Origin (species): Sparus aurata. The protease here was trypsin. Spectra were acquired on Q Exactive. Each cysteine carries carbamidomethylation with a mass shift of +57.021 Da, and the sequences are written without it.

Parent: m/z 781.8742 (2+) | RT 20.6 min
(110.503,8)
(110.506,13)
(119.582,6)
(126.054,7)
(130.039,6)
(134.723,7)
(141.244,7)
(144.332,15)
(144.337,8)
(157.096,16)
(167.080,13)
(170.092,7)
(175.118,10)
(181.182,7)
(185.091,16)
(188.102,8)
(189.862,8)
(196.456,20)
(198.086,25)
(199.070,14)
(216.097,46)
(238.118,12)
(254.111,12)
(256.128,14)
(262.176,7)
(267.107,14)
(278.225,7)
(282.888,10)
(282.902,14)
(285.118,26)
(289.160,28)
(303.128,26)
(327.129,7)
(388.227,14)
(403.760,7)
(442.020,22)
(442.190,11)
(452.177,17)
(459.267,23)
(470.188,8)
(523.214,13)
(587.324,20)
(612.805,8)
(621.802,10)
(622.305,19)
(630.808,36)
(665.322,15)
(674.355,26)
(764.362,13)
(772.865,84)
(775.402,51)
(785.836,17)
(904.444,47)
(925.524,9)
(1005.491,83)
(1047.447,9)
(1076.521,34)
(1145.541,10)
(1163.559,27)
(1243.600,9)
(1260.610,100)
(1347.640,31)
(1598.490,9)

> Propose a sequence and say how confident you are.
QSSPSATETSQAVNR
Posterior probability: 99%
Could also be: none

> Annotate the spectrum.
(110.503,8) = ?
(110.506,13) = ?
(119.582,6) = ?
(126.054,7) = ?
(130.039,6) = ?
(134.723,7) = ?
(141.244,7) = ?
(144.332,15) = ?
(144.337,8) = ?
(157.096,16) = internal-SP-28
(167.080,13) = internal-SP-18
(170.092,7) = ?
(175.118,10) = y1
(181.182,7) = ?
(185.091,16) = internal-SP
(188.102,8) = a2
(189.862,8) = ?
(196.456,20) = ?
(198.086,25) = b2-18
(199.070,14) = b2-17
(216.097,46) = b2
(238.118,12) = internal-PSA-18
(254.111,12) = ?
(256.128,14) = internal-PSA
(262.176,7) = ?
(267.107,14) = ?
(278.225,7) = ?
(282.888,10) = ?
(282.902,14) = ?
(285.118,26) = b3-18
(289.160,28) = y2
(303.128,26) = b3
(327.129,7) = ?
(388.227,14) = y3
(403.760,7) = ?
(442.020,22) = ?
(442.190,11) = ?
(452.177,17) = ?
(459.267,23) = y4
(470.188,8) = b5-17
(523.214,13) = ?
(587.324,20) = y5
(612.805,8) = ?
(621.802,10) = y12-18^2
(622.305,19) = ?
(630.808,36) = y12^2
(665.322,15) = y13-18^2
(674.355,26) = y6
(764.362,13) = ?
(772.865,84) = parent-18^2
(775.402,51) = y7
(785.836,17) = ?
(904.444,47) = y8
(925.524,9) = ?
(1005.491,83) = y9
(1047.447,9) = ?
(1076.521,34) = y10
(1145.541,10) = y11-18
(1163.559,27) = y11
(1243.600,9) = ?
(1260.610,100) = y12
(1347.640,31) = y13
(1598.490,9) = ?

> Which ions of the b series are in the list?
b2 and b3.